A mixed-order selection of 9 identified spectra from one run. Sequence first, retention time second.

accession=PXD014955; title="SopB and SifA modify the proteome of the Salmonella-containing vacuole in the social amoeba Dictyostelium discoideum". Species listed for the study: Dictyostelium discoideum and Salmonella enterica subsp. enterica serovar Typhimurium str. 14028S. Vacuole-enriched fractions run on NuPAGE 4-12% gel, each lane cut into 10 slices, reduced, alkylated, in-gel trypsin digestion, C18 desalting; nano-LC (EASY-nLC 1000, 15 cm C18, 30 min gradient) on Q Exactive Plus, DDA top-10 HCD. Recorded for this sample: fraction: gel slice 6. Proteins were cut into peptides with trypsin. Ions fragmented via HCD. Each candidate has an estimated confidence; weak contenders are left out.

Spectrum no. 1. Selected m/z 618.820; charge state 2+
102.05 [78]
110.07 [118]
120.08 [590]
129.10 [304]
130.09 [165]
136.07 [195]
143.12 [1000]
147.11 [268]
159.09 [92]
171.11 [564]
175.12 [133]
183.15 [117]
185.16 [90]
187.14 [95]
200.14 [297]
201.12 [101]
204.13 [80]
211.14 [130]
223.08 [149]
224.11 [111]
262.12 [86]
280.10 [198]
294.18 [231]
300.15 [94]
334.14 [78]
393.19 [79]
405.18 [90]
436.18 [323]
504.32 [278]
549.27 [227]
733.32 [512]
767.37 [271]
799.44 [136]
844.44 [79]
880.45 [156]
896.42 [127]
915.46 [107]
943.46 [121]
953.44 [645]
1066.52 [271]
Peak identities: 147.11 y1; 436.18 y3; 549.27 y4; 767.37 y6; 896.42 y7; 953.44 y8; 1066.52 y9; 171.11 b2; 129.10 y1-H2O; 130.09 y1-NH3; 943.46 b9-H2O; 143.12 a2; 300.15 internal IGE; 334.14 internal GEF; 405.18 internal GEFA; 102.05 immonium E; 120.08 immonium F
Top candidate: AVIGEFALC(cam)EK
ID confidence: firm
Elution time: 14.2 minutes

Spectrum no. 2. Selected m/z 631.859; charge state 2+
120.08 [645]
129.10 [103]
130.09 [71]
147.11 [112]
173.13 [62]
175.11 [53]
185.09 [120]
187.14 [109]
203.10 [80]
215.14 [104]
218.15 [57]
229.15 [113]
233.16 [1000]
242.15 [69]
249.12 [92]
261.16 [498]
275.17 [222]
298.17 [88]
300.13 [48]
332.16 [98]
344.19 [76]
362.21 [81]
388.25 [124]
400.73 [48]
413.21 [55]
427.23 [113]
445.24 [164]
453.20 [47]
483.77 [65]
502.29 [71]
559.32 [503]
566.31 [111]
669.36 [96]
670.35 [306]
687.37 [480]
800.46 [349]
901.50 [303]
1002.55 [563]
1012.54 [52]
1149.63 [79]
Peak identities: 147.11 y1; 218.15 y2; 275.17 y3; 388.25 y4; 502.29 y5; 559.32 y6; 687.37 y7; 344.19 y7++; 800.46 y8; 400.73 y8++; 901.50 y9; 1002.55 y10; 1149.63 y11; 261.16 b2; 362.21 b3; 129.10 y1-H2O; 130.09 y1-NH3; 670.35 y7-NH3; 566.31 y11-H2O++; 445.24 b4-H2O; 233.16 a2; 175.11 internal TT-CO; 185.09 internal TT-H2O; 187.14 internal TI-CO; 203.10 internal TT; 215.14 internal TI; 242.15 internal IQ; 249.12 internal FT; 300.13 internal QGN; 413.21 internal IQGN; 120.08 immonium F
Top candidate: IFTTIQGNIGAK
ID confidence: firm
Elution time: 12.1 minutes

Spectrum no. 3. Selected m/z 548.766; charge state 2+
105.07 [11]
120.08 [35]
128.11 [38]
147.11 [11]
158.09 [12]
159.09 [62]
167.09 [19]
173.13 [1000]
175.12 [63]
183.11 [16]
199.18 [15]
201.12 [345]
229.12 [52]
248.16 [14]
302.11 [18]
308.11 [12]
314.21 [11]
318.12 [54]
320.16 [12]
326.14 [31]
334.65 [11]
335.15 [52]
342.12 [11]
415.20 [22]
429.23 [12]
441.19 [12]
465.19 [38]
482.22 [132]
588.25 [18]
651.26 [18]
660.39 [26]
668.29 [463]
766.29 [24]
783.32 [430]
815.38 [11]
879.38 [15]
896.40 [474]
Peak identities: 175.12 y1; 335.15 y2; 482.22 y3; 668.29 y4; 334.65 y4++; 783.32 y5; 896.40 y6; 201.12 b2; 314.21 b3; 429.23 b4; 158.09 y1-NH3; 318.12 y2-NH3; 465.19 y3-NH3; 651.26 y4-NH3; 326.14 y4-NH3++; 766.29 y5-NH3; 879.38 y6-NH3; 183.11 b2-H2O; 173.13 a2; 229.12 internal ID; 302.11 internal DW; 308.11 internal FC(cam); 415.20 internal IDW; 120.08 immonium F; 159.09 immonium W
Top candidate: SIIDWFC(cam)R
ID confidence: firm
Elution time: 19.3 minutes

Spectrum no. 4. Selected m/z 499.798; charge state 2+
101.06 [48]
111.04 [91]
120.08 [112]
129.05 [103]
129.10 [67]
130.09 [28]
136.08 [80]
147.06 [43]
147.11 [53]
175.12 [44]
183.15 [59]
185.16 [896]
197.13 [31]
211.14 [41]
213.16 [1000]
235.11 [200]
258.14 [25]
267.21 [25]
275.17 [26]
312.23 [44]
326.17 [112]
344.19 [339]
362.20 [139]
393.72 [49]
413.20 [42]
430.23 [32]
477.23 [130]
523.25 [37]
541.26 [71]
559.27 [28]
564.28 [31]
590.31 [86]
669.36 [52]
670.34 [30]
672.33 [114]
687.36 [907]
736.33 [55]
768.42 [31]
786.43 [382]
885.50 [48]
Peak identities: 147.11 y1; 275.17 y2; 362.20 y3; 477.23 y4; 590.31 y5; 687.36 y6; 344.19 y6++; 786.43 y7; 393.72 y7++; 885.50 y8; 213.16 b2; 312.23 b3; 129.10 y1-H2O; 130.09 y1-NH3; 258.14 y2-NH3; 669.36 y6-H2O; 670.34 y6-NH3; 768.42 y7-H2O; 185.16 a2; 183.15 internal PL-CO; 197.13 internal VP; 211.14 internal PL; 326.17 internal PLD; 413.20 internal PLDS; 541.26 internal PLDSQ
Top candidate: IVVPLDSQK
ID confidence: firm
Elution time: 9.8 minutes

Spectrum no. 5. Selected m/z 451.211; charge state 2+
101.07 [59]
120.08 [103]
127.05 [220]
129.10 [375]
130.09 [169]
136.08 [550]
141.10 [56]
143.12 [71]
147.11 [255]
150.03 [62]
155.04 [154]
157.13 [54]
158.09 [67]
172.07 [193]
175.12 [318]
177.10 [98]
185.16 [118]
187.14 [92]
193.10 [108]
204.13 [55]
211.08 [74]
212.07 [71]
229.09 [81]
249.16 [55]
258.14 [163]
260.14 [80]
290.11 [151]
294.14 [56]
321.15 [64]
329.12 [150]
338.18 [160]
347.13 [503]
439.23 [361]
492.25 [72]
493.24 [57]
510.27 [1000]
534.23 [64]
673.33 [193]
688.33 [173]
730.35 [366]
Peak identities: 175.12 y1; 338.18 y2; 439.23 y3; 510.27 y4; 673.33 y5; 730.35 y6; 172.07 b2; 229.09 b3; 158.09 y1-NH3; 321.15 y2-NH3; 492.25 y4-H2O; 493.24 y4-NH3; 155.04 b2-NH3; 211.08 b3-H2O; 212.07 b3-NH3; 136.08 immonium Y
Top candidate: GNGYATYR
ID confidence: firm
Elution time: 4.6 minutes

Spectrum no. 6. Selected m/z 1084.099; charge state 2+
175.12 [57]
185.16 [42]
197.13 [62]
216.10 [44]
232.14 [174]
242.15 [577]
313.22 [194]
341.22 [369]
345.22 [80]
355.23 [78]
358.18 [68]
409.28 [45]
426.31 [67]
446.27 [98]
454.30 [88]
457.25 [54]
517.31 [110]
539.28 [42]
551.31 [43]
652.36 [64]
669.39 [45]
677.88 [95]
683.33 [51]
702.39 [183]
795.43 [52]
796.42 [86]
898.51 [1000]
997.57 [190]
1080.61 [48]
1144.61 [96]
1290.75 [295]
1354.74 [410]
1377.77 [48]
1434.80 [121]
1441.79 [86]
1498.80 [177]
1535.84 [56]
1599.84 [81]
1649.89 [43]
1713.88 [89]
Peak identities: 175.12 y1; 232.14 y2; 345.22 y3; 446.27 y4; 517.31 y5; 702.39 y7; 898.51 y9; 997.57 y10; 1144.61 y11; 1354.74 y13; 677.88 y13++; 1441.79 y14; 1498.80 y15; 1599.84 y16; 1713.88 y17; 242.15 b3; 341.22 b4; 454.30 b5; 669.39 b7; 1080.61 y11-CH4SO; 1290.75 y13-CH4SO; 1377.77 y14-CH4SO; 1434.80 y15-CH4SO; 1535.84 y16-CH4SO; 1649.89 y17-CH4SO; 551.31 b6-NH3; 652.36 b7-NH3; 795.43 b9-H2O; 796.42 b9-NH3; 313.22 a4; 426.31 a5; 197.13 internal VP; 216.10 internal NT; 358.18 internal PLM(ox); 457.25 internal PLM(ox)V
Top candidate: GALVLNTGSPLM(ox)VPVGQATLGR
ID confidence: firm
Elution time: 18.4 minutes

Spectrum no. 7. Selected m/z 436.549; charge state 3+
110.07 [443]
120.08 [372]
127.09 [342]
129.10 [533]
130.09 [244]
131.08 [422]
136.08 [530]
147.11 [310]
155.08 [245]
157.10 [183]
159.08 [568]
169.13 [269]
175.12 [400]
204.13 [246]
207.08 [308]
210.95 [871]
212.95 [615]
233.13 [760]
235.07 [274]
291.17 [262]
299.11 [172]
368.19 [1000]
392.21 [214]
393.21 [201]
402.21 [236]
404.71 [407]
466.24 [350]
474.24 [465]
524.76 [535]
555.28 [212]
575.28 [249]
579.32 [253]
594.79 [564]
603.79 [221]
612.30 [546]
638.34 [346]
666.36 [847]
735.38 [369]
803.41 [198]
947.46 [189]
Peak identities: 175.12 y1; 466.24 y3; 579.32 y4; 666.36 y5; 803.41 y6; 402.21 y6++; 947.46 y8; 474.24 y8++; 524.76 y9++; 575.28 y10++; 603.79 y11++; 159.08 b2; 393.21 y6-H2O++; 594.79 y11-H2O++; 131.08 a2; 110.07 immonium H; 136.08 immonium Y
Top candidate: TGTTGSHSIYQR
ID confidence: firm
Elution time: 3.8 minutes

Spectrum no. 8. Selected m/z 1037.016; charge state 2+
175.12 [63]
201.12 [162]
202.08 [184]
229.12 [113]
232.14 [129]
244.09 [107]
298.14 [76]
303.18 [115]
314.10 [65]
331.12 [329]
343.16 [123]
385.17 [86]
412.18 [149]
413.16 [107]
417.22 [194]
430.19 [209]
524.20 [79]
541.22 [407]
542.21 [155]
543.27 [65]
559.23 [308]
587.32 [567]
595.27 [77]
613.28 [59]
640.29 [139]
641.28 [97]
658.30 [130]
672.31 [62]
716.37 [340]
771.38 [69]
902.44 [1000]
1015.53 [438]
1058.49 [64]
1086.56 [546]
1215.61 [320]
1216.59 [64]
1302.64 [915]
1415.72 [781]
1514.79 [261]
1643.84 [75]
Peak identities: 175.12 y1; 232.14 y2; 303.18 y3; 417.22 y4; 587.32 y6; 716.37 y7; 902.44 y8; 1015.53 y9; 1086.56 y10; 1215.61 y11; 1302.64 y12; 1415.72 y13; 1514.79 y14; 1643.84 y15; 229.12 b2; 430.19 b4; 559.23 b5; 658.30 b6; 771.38 b7; 1058.49 b10; 298.14 b3-H2O; 412.18 b4-H2O; 413.16 b4-NH3; 541.22 b5-H2O; 542.21 b5-NH3; 640.29 b6-H2O; 641.28 b6-NH3; 201.12 a2; 202.08 internal SN; 244.09 internal NE; 331.12 internal SNE; 343.16 internal NEV
Top candidate: EVSNEVLSEAIWEGLNAGR
ID confidence: firm
Elution time: 22.1 minutes

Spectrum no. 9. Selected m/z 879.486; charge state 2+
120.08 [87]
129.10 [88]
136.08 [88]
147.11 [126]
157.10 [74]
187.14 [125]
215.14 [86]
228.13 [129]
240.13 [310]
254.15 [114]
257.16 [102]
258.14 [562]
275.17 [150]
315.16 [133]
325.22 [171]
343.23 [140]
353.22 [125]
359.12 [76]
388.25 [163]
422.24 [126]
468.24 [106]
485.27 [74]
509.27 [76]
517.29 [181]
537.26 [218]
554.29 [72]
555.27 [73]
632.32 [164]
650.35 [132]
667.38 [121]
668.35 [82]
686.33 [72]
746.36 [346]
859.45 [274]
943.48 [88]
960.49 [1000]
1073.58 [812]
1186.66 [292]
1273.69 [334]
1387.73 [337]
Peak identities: 147.11 y1; 275.17 y2; 388.25 y3; 517.29 y4; 632.32 y5; 746.36 y6; 859.45 y7; 960.49 y8; 1073.58 y9; 1186.66 y10; 1273.69 y11; 1387.73 y12; 157.10 b2; 258.14 b3; 485.27 b5; 257.16 y2-H2O; 240.13 b3-H2O; 353.22 b4-H2O; 468.24 b5-NH3; 554.29 b6-H2O; 555.27 b6-NH3; 667.38 b7-H2O; 129.10 a2; 187.14 internal TL-CO; 215.14 internal TL; 228.13 internal LN; 315.16 internal LNS; 359.12 internal NDE
Top candidate: VGTLNSLITLNDELQK
ID confidence: firm
Elution time: 18.3 minutes